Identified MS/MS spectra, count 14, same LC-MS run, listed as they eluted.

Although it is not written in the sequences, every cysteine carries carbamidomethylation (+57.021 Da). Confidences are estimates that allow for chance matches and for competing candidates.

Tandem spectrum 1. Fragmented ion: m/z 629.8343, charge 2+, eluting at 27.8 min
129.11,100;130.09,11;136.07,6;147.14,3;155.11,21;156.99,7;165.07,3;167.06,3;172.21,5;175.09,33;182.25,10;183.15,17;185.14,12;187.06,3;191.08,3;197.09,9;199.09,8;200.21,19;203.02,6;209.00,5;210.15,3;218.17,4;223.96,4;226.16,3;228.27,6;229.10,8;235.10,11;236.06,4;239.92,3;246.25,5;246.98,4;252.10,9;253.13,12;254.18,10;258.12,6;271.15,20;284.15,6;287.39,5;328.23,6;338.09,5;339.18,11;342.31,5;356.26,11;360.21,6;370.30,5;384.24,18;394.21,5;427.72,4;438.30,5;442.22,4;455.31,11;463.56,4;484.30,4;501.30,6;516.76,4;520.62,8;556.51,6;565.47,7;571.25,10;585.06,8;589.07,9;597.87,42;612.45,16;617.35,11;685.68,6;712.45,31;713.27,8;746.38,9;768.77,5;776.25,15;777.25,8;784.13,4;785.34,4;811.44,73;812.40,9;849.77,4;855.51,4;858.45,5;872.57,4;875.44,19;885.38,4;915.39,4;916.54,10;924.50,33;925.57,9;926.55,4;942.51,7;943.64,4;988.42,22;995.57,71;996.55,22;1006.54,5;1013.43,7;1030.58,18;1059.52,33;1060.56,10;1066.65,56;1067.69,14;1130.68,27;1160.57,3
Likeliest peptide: KAAIVM[+15.9949]QYYR
Probability correct: 0.99
Alternative assignments: n/a
Peak annotations: 136.07 -> immonium Y, 156.99 -> y1-H2O+, 172.21 -> a2+, 175.09 -> y1+, 182.25 -> b2-H2O+, 183.15 -> b2-NH3+, 200.21 -> b2+, 253.13 -> b3-H2O+, 271.15 -> b3+, 338.09 -> y2+, 356.26 -> a4+, 384.24 -> b4+, 455.31 -> a5+, 501.30 -> y3+, 612.45 -> b6-H2O+ or y4-NH3+, 776.25 -> y5+, 777.25 -> y5+ iso1, 858.45 -> y6-NH3+, 875.44 -> y6+, 988.42 -> y7+, 1059.52 -> y8+, 1060.56 -> y8+ iso1, 1066.65 -> b9-H2O+, 1067.69 -> b9-H2O+ iso1, 1130.68 -> y9+

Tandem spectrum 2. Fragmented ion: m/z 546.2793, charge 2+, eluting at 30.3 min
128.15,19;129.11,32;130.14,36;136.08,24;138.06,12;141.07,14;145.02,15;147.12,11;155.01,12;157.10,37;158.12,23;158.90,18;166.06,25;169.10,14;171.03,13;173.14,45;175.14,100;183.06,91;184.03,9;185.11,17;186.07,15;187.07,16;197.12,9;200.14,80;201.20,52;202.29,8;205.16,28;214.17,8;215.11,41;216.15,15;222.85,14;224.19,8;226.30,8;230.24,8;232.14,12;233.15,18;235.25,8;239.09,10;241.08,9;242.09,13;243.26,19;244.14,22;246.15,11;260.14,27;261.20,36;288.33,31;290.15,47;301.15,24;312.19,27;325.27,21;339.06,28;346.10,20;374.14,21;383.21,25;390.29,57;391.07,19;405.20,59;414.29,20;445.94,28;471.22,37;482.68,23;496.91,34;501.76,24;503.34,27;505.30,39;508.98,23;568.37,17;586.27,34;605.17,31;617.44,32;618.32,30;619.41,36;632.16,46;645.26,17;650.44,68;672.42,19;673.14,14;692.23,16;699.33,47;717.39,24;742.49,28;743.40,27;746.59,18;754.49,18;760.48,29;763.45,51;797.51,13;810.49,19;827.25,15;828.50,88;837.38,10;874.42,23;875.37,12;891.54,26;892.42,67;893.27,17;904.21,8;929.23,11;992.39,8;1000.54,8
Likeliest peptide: AQELM[+15.9949]LTNR
Probability correct: 0.99
Alternative assignments: n/a
Peak annotations: 157.10 -> y1-H2O+, 175.14 -> y1+, 183.06 -> b2-NH3+, 200.14 -> b2+, 301.15 -> a3+, 312.19 -> b3-NH3+, 390.29 -> y3+, 503.34 -> y4+, 650.44 -> y5+, 763.45 -> y6+, 892.42 -> y7+, 893.27 -> y7+ iso1

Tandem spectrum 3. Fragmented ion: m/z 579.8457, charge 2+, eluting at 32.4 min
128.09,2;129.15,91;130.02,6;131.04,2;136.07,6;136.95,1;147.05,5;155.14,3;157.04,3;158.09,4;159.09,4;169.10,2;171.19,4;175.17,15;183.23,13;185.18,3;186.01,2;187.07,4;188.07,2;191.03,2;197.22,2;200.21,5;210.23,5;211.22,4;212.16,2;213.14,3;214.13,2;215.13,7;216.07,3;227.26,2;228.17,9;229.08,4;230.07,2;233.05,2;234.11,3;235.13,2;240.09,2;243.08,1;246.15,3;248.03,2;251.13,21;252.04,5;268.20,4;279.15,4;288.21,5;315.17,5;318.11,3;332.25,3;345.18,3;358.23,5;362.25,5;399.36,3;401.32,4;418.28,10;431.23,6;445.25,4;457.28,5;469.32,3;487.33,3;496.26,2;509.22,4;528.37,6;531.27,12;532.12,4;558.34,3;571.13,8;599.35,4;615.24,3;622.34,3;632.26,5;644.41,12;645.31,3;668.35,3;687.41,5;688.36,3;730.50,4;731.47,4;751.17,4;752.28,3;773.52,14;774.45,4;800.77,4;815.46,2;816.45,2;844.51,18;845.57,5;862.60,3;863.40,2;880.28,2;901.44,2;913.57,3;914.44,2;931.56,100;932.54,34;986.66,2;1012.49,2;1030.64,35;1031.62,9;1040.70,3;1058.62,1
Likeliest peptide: KVSAELLTAAR
Probability correct: 0.99
Alternative assignments: n/a
Peak annotations: 158.09 -> y1-NH3+, 175.17 -> y1+, 200.21 -> a2+, 210.23 -> b2-H2O+, 228.17 -> b2+, 246.15 -> y2+, 315.17 -> b3+, 358.23 -> a4+, 418.28 -> y4+, 487.33 -> a5+, 531.27 -> y5+, 532.12 -> y5+ iso1, 571.13 -> parent-H2O++, 644.41 -> y6+, 645.31 -> y6+ iso1, 773.52 -> y7+, 774.45 -> y7+ iso1, 844.51 -> y8+, 845.57 -> y8+ iso1, 931.56 -> y9+, 932.54 -> y9+ iso1, 1030.64 -> y10+, 1031.62 -> y10+ iso1

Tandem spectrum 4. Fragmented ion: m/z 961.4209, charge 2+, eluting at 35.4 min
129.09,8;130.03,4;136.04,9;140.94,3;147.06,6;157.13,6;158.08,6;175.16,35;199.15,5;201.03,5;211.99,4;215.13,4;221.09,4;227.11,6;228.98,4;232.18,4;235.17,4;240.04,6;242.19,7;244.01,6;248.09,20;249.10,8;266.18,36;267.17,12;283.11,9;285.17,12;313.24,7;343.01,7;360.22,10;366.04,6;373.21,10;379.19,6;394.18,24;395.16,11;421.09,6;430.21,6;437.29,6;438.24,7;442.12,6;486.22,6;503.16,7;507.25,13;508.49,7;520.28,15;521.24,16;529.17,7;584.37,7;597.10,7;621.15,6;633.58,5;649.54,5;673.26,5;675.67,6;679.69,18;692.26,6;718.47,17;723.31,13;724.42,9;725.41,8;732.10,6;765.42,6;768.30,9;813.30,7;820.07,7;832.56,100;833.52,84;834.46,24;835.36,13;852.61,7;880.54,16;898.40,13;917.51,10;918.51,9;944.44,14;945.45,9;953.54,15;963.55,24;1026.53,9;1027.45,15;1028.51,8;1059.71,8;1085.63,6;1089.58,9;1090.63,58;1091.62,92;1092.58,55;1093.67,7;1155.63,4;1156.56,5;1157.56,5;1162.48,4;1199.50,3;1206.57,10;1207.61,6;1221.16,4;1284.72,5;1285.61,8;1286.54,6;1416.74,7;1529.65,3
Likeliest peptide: GAHQLMEESTDAYEQGR
Probability correct: 0.90
Alternative assignments: n/a
Peak annotations: 129.09 -> b2+, 136.04 -> immonium Y, 157.13 -> y1-H2O+, 158.08 -> y1-NH3+, 175.16 -> y1+, 215.13 -> y2-NH3+, 232.18 -> y2+, 248.09 -> b3-H2O+, 266.18 -> b3+, 360.22 -> y3+, 394.18 -> b4+, 507.25 -> b5+, 723.31 -> y6+, 1026.53 -> y9+, 1155.63 -> y10+, 1199.50 -> b11+

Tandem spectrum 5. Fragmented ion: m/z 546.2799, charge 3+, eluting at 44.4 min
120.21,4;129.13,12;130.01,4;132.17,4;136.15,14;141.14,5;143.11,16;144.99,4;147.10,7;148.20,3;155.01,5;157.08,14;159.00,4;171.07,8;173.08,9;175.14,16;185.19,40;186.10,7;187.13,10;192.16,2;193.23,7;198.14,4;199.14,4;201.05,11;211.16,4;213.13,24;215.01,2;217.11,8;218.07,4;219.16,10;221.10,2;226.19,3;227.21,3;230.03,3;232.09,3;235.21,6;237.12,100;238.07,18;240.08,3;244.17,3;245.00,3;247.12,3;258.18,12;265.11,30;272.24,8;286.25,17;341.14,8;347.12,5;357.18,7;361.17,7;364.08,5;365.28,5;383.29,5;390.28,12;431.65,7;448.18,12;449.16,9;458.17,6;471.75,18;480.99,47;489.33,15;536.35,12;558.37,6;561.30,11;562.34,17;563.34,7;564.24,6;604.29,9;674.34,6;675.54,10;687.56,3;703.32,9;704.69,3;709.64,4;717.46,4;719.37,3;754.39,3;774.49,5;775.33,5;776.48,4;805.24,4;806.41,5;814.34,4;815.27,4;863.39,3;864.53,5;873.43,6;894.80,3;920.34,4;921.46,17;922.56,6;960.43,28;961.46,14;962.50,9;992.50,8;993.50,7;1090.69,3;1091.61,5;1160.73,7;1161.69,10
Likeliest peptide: TYVIAEPCVDVKDK
Probability correct: 0.99
Alternative assignments: n/a
Peak annotations: 129.13 -> y1-H2O+, 136.15 -> immonium Y, 147.10 -> y1+, 237.12 -> a2+, 244.17 -> y2-H2O+, 247.12 -> b2-H2O+, 265.11 -> b2+, 390.28 -> y3+, 471.75 -> y8-H2O++, 480.99 -> y8++, 489.33 -> y4+, 536.35 -> y9-H2O++, 604.29 -> y5+, 703.32 -> y6+, 774.49 -> b7+, 863.39 -> y7+, 960.43 -> y8+, 961.46 -> y8+ iso1

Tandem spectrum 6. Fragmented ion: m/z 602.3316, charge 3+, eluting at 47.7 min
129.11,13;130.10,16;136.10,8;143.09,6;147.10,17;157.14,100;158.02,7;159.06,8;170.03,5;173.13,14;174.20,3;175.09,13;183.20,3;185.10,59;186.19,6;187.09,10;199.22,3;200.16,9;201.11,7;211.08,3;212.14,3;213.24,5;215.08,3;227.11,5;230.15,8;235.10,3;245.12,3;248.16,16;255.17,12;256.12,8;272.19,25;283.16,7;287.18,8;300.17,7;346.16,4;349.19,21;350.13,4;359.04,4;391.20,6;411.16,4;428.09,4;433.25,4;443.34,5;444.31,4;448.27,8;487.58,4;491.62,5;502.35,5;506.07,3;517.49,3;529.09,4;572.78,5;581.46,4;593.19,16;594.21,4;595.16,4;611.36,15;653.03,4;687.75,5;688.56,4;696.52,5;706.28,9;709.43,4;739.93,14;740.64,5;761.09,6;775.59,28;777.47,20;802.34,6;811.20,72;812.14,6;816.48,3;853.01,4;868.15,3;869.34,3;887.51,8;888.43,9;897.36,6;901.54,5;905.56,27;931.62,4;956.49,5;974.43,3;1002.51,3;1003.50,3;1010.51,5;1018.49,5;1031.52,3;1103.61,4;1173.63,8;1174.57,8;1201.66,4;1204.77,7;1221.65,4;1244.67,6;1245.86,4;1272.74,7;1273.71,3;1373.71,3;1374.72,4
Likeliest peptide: AIAASGIPRDEIYVTTK
Probability correct: 0.99
Alternative assignments: n/a
Peak annotations: 129.11 -> y1-H2O+, 130.10 -> y1-NH3+, 136.10 -> immonium Y, 147.10 -> y1+, 157.14 -> a2+, 175.09 -> y3++, 185.10 -> b2+, 230.15 -> y2-H2O+, 248.16 -> y2+, 349.19 -> y3+, 350.13 -> y3+ iso1, 448.27 -> y4+, 611.36 -> y5+, 696.52 -> y12++, 739.93 -> y13++, 775.59 -> y14++, 811.20 -> y15++, 1221.65 -> y10+

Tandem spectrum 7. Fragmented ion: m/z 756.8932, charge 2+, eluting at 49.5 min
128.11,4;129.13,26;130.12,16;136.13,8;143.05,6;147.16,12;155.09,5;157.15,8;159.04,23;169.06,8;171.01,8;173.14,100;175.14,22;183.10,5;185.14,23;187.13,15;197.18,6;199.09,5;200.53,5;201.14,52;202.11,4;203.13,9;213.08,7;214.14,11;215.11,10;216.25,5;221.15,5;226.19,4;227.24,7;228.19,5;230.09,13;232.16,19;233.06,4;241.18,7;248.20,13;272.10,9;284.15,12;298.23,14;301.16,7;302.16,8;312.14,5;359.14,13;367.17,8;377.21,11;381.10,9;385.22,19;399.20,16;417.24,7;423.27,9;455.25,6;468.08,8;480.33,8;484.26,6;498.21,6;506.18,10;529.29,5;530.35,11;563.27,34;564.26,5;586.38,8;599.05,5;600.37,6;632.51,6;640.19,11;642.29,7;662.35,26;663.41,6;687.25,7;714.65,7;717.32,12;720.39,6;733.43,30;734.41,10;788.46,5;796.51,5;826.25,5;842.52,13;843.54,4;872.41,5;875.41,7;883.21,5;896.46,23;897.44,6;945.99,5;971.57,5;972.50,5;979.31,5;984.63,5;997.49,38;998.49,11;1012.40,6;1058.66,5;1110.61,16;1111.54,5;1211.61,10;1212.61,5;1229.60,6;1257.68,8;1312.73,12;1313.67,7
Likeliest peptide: TVTTLTYAVGEETK
Probability correct: 0.99
Alternative assignments: n/a
Peak annotations: 129.13 -> y1-H2O+, 136.13 -> immonium Y, 147.16 -> y1+, 173.14 -> a2+, 183.10 -> b2-H2O+, 201.14 -> b2+, 230.09 -> y2-H2O+, 248.20 -> y2+, 284.15 -> b3-H2O+, 302.16 -> b3+, 367.17 -> y7++, 377.21 -> y3+, 385.22 -> b4-H2O+, 498.21 -> b5-H2O+, 506.18 -> y4+, 563.27 -> y5+, 564.26 -> y5+ iso1, 662.35 -> y6+, 663.41 -> y6+ iso1, 733.43 -> y7+, 734.41 -> y7+ iso1, 896.46 -> y8+, 897.44 -> y8+ iso1, 997.49 -> y9+, 998.49 -> y9+ iso1, 1110.61 -> y10+, 1111.54 -> y10+ iso1, 1211.61 -> y11+, 1212.61 -> y11+ iso1, 1312.73 -> y12+, 1313.67 -> y12+ iso1

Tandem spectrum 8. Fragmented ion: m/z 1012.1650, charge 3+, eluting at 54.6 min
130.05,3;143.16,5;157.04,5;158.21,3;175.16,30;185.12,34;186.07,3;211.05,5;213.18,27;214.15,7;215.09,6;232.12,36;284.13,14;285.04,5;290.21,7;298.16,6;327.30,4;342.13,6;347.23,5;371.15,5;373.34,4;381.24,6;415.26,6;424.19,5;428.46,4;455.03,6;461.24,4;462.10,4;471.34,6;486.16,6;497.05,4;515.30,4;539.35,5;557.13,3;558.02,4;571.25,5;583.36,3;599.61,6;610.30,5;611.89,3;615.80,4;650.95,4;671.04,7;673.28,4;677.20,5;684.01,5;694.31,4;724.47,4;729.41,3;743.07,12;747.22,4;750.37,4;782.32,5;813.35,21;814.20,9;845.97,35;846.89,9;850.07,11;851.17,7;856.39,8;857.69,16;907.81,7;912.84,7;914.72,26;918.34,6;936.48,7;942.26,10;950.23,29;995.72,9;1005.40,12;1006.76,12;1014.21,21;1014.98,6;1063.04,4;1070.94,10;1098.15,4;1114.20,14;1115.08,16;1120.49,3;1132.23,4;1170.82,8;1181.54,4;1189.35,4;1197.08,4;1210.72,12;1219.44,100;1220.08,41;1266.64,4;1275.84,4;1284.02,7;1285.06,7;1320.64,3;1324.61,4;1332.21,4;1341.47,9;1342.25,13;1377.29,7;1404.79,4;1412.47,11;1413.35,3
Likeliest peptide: DPNGYVPIGSNPWRGPPVPYGQPIEDGR
Probability correct: 0.90
Alternative assignments: n/a
Peak annotations: 157.04 -> y1-H2O+, 175.16 -> y1+, 185.12 -> a2+, 213.18 -> b2+, 232.12 -> y2+, 327.30 -> b3+, 347.23 -> y3+, 571.25 -> y5-H2O+, 743.07 -> b7+, 856.39 -> b8+

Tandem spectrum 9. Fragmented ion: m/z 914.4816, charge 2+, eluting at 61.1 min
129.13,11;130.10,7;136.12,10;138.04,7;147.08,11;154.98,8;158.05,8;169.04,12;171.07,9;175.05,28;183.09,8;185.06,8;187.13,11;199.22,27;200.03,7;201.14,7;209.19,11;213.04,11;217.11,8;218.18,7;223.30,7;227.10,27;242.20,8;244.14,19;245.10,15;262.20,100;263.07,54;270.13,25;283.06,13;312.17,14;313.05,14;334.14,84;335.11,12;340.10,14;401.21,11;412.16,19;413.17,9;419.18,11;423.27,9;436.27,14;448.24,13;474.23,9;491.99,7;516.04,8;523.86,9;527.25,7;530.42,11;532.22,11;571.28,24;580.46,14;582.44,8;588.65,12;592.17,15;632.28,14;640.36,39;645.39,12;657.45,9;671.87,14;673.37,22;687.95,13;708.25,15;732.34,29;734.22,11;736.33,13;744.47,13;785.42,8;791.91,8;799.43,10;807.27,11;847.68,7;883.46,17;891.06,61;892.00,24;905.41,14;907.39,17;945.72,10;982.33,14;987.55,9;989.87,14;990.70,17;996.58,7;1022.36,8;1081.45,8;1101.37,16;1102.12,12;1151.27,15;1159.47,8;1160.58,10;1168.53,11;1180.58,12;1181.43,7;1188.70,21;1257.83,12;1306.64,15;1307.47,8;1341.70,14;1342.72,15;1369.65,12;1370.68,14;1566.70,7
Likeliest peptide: SRLPADNEVVSLVADSR
Probability correct: 0.99
Alternative assignments: n/a
Peak annotations: 175.05 -> y1+, 227.10 -> b2-NH3+, 244.14 -> b2+, 262.20 -> y2+, 436.27 -> b4-H2O+, 448.24 -> y4+, 491.99 -> b9++, 640.36 -> b6+, 687.95 -> y13++, 736.33 -> b7-H2O+ or y14++, 883.46 -> b8+, 905.41 -> parent-H2O++, 1081.45 -> b10+, 1168.53 -> b11+, 1188.70 -> y11+

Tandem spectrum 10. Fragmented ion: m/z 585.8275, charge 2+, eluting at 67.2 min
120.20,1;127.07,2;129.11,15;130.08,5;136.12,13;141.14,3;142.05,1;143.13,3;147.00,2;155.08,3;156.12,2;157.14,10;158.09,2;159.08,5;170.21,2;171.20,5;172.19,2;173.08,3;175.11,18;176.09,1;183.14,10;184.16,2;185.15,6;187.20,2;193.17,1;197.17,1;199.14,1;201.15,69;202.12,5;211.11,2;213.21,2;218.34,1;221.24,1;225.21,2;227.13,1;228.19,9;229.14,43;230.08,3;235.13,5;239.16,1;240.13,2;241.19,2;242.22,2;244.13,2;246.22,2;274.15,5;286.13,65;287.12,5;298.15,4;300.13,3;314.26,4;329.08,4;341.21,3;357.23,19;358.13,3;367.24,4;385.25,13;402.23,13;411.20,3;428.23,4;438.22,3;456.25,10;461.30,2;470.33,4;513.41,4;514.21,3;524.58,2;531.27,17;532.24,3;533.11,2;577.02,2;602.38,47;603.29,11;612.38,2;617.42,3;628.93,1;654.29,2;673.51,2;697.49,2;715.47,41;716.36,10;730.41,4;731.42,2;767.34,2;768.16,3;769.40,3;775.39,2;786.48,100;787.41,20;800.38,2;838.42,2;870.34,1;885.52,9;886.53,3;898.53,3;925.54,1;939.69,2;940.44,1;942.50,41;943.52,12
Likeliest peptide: DLGVALAEQVR
Probability correct: 0.99
Alternative assignments: n/a
Peak annotations: 157.14 -> y1-H2O+, 175.11 -> y1+, 201.15 -> a2+, 211.11 -> b2-H2O+, 229.14 -> b2+, 274.15 -> y2+, 286.13 -> b3+, 357.23 -> a4+, 367.24 -> b4-H2O+, 385.25 -> b4+, 402.23 -> y3+, 428.23 -> a5+, 438.22 -> b5-H2O+, 456.25 -> b5+, 531.27 -> y4+, 532.24 -> y4+ iso1, 602.38 -> y5+, 603.29 -> y5+ iso1, 715.47 -> y6+, 716.36 -> y6+ iso1, 786.48 -> y7+, 787.41 -> y7+ iso1, 885.52 -> y8+, 886.53 -> y8+ iso1, 942.50 -> y9+, 943.52 -> y9+ iso1

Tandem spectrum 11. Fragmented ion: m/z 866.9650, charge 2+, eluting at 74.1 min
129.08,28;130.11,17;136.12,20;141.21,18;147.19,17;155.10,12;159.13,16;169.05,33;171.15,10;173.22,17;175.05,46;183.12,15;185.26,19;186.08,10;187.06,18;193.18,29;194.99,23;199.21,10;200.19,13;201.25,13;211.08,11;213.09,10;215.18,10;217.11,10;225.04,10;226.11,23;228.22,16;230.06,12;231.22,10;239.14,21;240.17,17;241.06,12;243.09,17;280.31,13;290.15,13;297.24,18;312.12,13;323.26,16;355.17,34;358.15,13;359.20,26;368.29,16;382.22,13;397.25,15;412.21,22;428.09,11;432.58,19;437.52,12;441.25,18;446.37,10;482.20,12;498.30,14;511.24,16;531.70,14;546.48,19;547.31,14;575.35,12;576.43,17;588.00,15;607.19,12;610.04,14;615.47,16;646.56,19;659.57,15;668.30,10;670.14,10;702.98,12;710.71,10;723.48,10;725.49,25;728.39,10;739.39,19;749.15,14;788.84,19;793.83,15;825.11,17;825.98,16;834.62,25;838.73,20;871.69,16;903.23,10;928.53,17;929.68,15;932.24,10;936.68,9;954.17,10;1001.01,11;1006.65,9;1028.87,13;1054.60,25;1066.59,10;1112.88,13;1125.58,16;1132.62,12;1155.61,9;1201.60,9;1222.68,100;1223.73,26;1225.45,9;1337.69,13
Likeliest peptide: VGPAADPASEIGPLVSPR
Probability correct: 0.99
Alternative assignments: n/a
Peak annotations: 129.08 -> a2+, 175.05 -> y1+, 226.11 -> a3+, 297.24 -> a4+, 359.20 -> y3+, 368.29 -> a5+, 441.25 -> y4-NH3+, 511.24 -> b6+, 668.30 -> y6+, 725.49 -> y7+, 1054.60 -> y10+, 1125.58 -> y11+, 1222.68 -> y12+, 1223.73 -> y12+ iso1, 1337.69 -> y13+

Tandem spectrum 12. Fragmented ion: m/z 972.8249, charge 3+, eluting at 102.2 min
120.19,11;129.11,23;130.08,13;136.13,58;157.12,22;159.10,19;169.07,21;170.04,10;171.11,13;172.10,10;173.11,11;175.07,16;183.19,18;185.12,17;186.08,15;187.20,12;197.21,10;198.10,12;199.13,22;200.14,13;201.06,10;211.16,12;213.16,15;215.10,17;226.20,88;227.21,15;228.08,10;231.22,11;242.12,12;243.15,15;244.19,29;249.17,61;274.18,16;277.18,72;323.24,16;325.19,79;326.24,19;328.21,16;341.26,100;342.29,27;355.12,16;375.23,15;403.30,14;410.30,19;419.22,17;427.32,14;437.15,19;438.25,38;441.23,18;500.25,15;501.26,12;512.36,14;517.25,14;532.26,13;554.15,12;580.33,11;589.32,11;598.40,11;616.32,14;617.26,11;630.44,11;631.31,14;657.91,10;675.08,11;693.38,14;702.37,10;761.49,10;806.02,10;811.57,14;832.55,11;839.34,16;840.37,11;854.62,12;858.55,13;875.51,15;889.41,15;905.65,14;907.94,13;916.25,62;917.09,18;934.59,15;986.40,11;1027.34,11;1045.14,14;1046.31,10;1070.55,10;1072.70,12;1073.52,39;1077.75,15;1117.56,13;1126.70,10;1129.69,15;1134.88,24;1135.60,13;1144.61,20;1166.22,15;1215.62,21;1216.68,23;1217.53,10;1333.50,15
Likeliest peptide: YLVDGTPQVLPTFGNVAASFHMTEPPK
Probability correct: 0.90
Alternative assignments: n/a
Peak annotations: 120.19 -> immonium F, 129.11 -> y1-H2O+, 136.13 -> immonium Y, 226.20 -> y2-H2O+, 244.19 -> y2+, 249.17 -> a2+, 277.18 -> b2+, 323.24 -> y3-H2O+, 325.19 -> b6++, 341.26 -> y3+, 631.31 -> b6-H2O+, 657.91 -> y12++, 702.37 -> y6+, 839.34 -> y7+, 916.25 -> y17++, 986.40 -> y8+, 1073.52 -> y9+, 1134.88 -> y21++, 1144.61 -> y10+, 1215.62 -> y11+

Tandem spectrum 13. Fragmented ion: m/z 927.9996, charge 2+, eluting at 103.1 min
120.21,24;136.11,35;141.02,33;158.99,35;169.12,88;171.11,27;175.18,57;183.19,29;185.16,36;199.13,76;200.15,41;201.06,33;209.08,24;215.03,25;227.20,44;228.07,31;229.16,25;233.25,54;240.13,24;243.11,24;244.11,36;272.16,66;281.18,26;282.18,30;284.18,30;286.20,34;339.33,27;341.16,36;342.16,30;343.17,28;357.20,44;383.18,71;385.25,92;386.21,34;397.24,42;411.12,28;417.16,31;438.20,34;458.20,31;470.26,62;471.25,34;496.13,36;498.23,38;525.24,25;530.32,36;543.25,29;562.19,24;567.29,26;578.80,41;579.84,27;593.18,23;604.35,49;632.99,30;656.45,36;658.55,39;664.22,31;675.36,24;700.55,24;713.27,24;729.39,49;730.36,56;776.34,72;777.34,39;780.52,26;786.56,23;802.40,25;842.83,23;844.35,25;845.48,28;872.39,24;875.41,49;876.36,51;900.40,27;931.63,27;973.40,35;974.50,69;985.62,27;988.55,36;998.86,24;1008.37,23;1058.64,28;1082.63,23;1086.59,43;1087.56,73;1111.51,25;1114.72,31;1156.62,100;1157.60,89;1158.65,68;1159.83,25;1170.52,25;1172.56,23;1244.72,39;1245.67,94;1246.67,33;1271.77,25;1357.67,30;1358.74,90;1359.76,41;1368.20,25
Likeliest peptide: LIDGVLSAIEDAQLNGAR
Probability correct: 0.90
Alternative assignments: n/a
Peak annotations: 175.18 -> y1+, 199.13 -> a2+, 227.20 -> b2+, 417.16 -> y4+, 498.23 -> b5+, 530.32 -> y5+, 729.39 -> y7+, 844.35 -> y8+, 973.40 -> y9+, 1086.59 -> y10+, 1157.60 -> y11+, 1158.65 -> y11+ iso1, 1244.72 -> y12+, 1357.67 -> y13+

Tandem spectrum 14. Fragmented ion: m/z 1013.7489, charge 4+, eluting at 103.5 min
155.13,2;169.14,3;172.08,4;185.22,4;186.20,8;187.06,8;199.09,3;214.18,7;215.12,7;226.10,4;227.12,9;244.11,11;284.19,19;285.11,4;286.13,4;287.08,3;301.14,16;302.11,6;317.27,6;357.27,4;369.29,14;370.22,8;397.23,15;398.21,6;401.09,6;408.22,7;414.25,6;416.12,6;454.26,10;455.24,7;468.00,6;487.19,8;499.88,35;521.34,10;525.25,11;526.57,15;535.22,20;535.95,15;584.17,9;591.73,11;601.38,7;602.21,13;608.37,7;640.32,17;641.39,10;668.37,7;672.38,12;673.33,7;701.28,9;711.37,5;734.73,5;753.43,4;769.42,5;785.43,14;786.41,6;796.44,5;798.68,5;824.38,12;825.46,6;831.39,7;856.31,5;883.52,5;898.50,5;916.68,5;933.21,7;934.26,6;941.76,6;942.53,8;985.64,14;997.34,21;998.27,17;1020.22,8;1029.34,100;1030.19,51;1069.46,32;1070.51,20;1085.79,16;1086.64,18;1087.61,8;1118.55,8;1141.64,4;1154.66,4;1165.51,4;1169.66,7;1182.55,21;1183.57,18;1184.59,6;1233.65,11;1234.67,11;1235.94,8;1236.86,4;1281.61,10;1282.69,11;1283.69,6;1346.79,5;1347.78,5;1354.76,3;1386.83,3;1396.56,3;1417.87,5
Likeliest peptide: NVGHLM[+15.9949]TNDAIVDADGNEIPEGIQDALFTSLIAM[+15.9949]HGLK
Probability correct: 0.99
Alternative assignments: n/a
Peak annotations: 186.20 -> a2+, 214.18 -> b2+, 301.14 -> y5++, 317.27 -> y3+, 408.22 -> b4+, 454.26 -> y4+, 499.88 -> b9++, 521.34 -> b5+, 535.22 -> b10++, 591.73 -> b11++, 601.38 -> y5+, 640.32 -> a6+, 668.37 -> b6+, 672.38 -> y6+, 673.33 -> y6+ iso1, 769.42 -> b7+, 785.43 -> y7+, 786.41 -> y7+ iso1, 824.38 -> y23+++, 883.52 -> b8+, 898.50 -> y8+, 985.64 -> y9+, 1020.22 -> y19-H2O++, 1029.34 -> y19++, 1069.46 -> b10+, 1070.51 -> b10+ iso1, 1085.79 -> y20++, 1086.64 -> y10+, 1087.61 -> y10+ iso1, 1165.51 -> b11-NH3+, 1182.55 -> b11+, 1183.57 -> b11+ iso1, 1233.65 -> y11+, 1281.61 -> b12+, 1346.79 -> y12+, 1396.56 -> b13+, 1417.87 -> y13+

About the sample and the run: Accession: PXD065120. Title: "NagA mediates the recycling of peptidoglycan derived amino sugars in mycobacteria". The analysed material came from Mycolicibacterium smegmatis. Cells grown in 7H9 to OD600 0.8, lysed by lysozyme, bead-beating and sonication; proteins run briefly on SDS-PAGE, in-gel trypsin digestion; nanoLC on Orbitrap Fusion, HCD, label-free. Protease used: trypsin. Instrument = Orbitrap Fusion. The fragment scans are low resolution (about ±0.5 m/z).